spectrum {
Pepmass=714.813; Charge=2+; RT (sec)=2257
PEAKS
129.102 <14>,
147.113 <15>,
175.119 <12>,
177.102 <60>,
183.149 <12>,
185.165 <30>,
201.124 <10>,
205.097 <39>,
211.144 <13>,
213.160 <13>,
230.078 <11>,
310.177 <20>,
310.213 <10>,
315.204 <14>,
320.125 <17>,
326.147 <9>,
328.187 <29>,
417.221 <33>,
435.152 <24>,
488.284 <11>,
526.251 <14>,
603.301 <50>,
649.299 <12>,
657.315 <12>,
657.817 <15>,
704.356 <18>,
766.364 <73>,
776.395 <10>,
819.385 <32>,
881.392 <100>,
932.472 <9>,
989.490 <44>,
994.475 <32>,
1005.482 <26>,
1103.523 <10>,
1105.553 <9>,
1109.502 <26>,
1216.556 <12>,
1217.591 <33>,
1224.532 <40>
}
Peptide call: GFDDIDYWGGQR
Certainty: 0.99
Modifications: none | Formula: C64H85N17O21 | Calculated mass: 1427.6106 Da | Backbone bonds with an ion: 8 of 11 | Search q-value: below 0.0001 | From protein: Isochorismatase hydrolase (Fjoh_2530, A5FGV3) | Location: 19-30 | Taxon: Flavobacterium johnsoniae | Precursor neutral mass: 1427.611 Da | Residues the ladder does not order: G1-F2, G9-Q11
Labelled peaks: 175.119 -> y1, 177.102 -> a2, 205.097 -> b2, 320.125 -> b3, 417.221 -> y4, 435.152 -> b4, 603.301 -> y5, 766.364 -> y6, 881.392 -> y7, 994.475 -> y8, 1109.502 -> y9, 1224.532 -> y10
Likely interfering peptide: LVDLGIDTDGLNGK, 2+, precursor 715.38. Ions: 147.113 -> y1, 213.160 -> b2, 328.187 -> b3, 488.284 -> y5, 704.356 -> y7, 819.385 -> y8, 932.472 -> y9, 989.490 -> y10

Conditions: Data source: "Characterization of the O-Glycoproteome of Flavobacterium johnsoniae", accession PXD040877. Organism of origin: Flavobacterium johnsoniae UW101. Recorded for this sample: strain: UW101; extract: SDS-PAGE gel bands, trypsin digest. Protein digestion was performed with trypsin. Instrument = Orbitrap Fusion Lumos.